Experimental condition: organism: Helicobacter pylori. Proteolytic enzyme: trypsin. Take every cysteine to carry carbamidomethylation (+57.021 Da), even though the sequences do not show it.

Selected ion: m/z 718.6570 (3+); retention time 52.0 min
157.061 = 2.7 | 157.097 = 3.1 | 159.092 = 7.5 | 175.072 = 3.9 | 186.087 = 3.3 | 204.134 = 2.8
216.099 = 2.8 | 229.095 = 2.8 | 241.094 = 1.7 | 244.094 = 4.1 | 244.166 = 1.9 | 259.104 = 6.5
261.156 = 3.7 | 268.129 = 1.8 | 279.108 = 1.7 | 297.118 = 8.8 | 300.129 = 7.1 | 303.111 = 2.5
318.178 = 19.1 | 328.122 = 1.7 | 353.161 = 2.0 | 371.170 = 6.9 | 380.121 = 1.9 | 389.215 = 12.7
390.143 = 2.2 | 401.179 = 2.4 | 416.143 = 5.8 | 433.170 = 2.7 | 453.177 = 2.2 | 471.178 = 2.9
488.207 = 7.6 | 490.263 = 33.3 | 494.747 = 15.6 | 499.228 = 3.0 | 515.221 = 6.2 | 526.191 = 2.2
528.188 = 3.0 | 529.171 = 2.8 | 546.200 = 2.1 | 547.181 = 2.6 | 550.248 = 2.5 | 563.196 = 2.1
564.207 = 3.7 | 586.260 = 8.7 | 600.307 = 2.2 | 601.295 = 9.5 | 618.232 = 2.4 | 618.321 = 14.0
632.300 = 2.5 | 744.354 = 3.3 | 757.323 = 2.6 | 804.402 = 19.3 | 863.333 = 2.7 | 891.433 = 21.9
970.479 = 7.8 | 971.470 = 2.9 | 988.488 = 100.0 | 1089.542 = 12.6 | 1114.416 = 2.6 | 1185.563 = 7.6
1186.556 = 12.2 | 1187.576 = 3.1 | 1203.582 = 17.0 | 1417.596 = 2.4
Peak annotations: y2 204.134, y3 261.156, y4 318.178, y5 389.215, y6 490.263, y7 618.321, y8 804.402, y9 891.433, y10 988.488, y10(2+) 494.747, y11 1089.542, y12 1203.582, b2 175.072, b5 433.170, y7-18 600.307, y7-17 601.295, y10-18 970.479, y12-18 1185.563, y12-17 1186.556, b2-18 157.061, b3-18 244.094, b5-17 416.143, int. AGG 186.087, int. TN 216.099, int. SGN-18 241.094, int. SGN 259.104, int. PSW-18 353.161, int. PSW 371.170, int. PSWQ 499.228, imm. W 159.092
Assignment: SSSGNSGTATTNTPSWQTAGGGK
Reliability: 90%
Error: -6.0 ppm | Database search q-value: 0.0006 | Organism: Helicobacter pylori | Measured neutral mass: 2152.949 Da